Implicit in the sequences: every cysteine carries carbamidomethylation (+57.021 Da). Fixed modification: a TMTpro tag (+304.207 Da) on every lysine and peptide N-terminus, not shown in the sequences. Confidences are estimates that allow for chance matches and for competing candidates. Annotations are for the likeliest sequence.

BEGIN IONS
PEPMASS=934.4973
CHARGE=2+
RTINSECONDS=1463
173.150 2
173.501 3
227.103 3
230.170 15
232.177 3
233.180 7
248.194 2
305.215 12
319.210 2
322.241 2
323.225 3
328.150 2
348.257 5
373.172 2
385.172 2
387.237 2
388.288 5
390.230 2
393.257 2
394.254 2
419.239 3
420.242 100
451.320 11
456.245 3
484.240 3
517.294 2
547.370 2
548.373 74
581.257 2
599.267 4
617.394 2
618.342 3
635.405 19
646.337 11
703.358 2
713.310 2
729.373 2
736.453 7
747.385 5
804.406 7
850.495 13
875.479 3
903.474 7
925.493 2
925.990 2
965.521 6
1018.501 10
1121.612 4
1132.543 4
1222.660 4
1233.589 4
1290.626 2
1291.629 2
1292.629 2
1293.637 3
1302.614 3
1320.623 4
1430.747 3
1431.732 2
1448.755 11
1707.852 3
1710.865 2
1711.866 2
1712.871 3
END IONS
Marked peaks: internal PE = 227.103 | cleaved tag = 305.215 | internal PET = 328.150 | internal TGVD = 373.172 | internal PETG = 385.172 | b1 = 420.242 | y1 = 451.320 | internal PETGV = 484.240 | b2 = 517.294 | y2 = 548.373 | internal PETGVD = 599.267 | y3-H2O = 617.394 | a3 = 618.342 | y3 = 635.405 | b3 = 646.337 | b4-H2O = 729.373 | y4 = 736.453 | b4 = 747.385 | b5 = 804.406 | y5 = 850.495 | a6 = 875.479 | b6 = 903.474 | p-H2O²⁺ = 925.493 | p-NH3²⁺ = 925.990 | y6 = 965.521 | b7 = 1018.501 | y8 = 1121.612 | b8 = 1132.543 | y9 = 1222.660 | b9 = 1233.589 | a10 = 1292.629 | a10 13C = 1293.637 | b10-H2O = 1302.614 | b10 = 1320.623 | y11-H2O = 1430.747 | y11-NH3 = 1431.732 | y11 = 1448.755
Ranking:
- DPETGVDNTSPK, 99%
Formula: C67[13C]14H132N16[15N]4O29
Precursor mass error: -1.1 ppm
Species: Rattus norvegicus
Measured neutral mass: 1866.980 Da
Residues whose order the peaks leave open: none

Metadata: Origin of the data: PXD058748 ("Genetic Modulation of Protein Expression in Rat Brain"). The sample analysed here came from Rattus norvegicus. Conditions of this sample: material: whole brain. Proteins were digested with trypsin. MS2 spectra: HCD, acquired on Orbitrap Fusion.